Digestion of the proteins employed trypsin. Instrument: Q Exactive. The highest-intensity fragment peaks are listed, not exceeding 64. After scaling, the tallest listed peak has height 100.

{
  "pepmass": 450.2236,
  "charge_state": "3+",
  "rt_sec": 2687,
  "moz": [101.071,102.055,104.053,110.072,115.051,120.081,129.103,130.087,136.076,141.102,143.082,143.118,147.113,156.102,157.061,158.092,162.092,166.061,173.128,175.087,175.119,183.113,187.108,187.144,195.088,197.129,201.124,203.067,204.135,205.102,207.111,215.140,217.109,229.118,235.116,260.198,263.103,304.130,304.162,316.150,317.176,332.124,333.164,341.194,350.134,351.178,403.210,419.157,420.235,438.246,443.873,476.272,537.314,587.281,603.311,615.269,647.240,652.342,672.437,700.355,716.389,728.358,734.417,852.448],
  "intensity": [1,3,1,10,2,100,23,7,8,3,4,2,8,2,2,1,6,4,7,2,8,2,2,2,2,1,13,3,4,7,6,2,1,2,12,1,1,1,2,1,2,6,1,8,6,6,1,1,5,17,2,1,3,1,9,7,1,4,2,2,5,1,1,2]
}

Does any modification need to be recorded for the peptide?
No, there is none to report.

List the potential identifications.
  FSDFSIDVPHGK [firm]

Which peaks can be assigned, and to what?
imm H = 110.072, imm F = 120.081, y1-H2O = 129.103, y1-NH3 = 130.087, y1 = 147.113, int(SI-CO) = 173.128, int(SI-H2O) = 183.113, y2-NH3 = 187.108, int(HG) = 195.088, int(VP) = 197.129, int(SI) = 201.124, int(SD) = 203.067, y2 = 204.135, a2 = 207.111, int(ID) = 229.118, int(DF) = 263.103, int(SID) = 316.150, b3-H2O = 332.124, y3 = 341.194, b3 = 350.134, y4-H2O = 420.235, y4 = 438.246, y5 = 537.314, y6 = 652.342

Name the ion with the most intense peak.
At m/z 120.081: imm F, corresponding to the immonium ion of phenylalanine.

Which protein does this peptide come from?
ABC transporter domain-containing protein (HMPREF9195_01006, A0AA87NSM2, Treponema medium), residues 350 to 361.

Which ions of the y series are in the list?
y1, y2, y3, y4, y5 and y6.